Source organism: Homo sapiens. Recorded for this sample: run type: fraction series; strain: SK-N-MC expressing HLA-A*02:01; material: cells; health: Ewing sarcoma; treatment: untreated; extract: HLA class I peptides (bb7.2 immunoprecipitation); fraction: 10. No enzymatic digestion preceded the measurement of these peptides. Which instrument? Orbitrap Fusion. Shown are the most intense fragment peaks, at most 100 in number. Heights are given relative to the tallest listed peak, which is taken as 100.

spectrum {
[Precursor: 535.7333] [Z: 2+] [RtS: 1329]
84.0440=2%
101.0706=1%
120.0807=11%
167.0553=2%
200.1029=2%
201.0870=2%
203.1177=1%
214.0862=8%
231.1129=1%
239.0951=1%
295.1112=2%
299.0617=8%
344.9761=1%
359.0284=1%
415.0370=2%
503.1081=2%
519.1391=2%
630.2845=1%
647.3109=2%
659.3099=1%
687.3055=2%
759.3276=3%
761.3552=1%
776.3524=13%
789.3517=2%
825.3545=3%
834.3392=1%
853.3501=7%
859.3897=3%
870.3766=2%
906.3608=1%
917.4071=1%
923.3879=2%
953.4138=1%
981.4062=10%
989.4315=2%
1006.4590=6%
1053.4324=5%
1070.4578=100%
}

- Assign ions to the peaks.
  y6	647.3109
y7	776.3524
y8	923.3879
b2	295.1112
b7	853.3501
b8	981.4062
y2-H2O	200.1029
y2-NH3	201.0870
y6-NH3	630.2845
y7-NH3	759.3276
y8-CH4SO	859.3897
y8-NH3	906.3608
b2-CH4SO	231.1129
b7-CH4SO	789.3517
b8-CH4SO	917.4071
a7	825.3545
a8	953.4138
precursor	1070.4578
imm E-H2O	84.0440
imm Q	101.0706
imm F	120.0807

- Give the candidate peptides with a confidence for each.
  * FM(ox)EDRSAQA: high

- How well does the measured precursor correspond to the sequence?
  The m/z should be 535.7322 in theory, so the error is +2.0 ppm.

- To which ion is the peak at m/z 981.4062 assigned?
  It is b8 at m/z 981.4062: the first 8 residues (FMEDRSAQ), charge 1+.

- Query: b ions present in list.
  b2, b7 and b8.

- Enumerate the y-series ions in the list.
  y6, y7 and y8.